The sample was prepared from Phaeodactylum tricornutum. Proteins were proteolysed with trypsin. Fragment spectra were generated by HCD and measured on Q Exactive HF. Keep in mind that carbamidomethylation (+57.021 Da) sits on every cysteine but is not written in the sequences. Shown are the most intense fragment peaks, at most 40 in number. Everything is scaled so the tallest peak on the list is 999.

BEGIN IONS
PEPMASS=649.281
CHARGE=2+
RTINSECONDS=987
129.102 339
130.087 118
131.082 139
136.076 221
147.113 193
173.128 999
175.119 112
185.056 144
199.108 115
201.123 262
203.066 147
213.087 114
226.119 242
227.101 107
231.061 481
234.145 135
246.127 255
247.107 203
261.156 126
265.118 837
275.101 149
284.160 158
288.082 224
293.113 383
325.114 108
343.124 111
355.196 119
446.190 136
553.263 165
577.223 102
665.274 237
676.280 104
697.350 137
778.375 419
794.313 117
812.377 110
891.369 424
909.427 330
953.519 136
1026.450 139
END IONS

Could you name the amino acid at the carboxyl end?
K, lysine.

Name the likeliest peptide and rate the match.
DDGTPDYSNVSK
Chance of being right: 99%
Competing matches: none

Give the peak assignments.
147.113 → y1
234.145 → y2
697.350 → y6
812.377 → y7
909.427 → y8
231.061 → b2
288.082 → b3
129.102 → y1-H2O
130.087 → y1-NH3
203.066 → a2
577.223 → internal PDYSN
136.076 → imm Y

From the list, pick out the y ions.
y1, y2, y6, y7 and y8.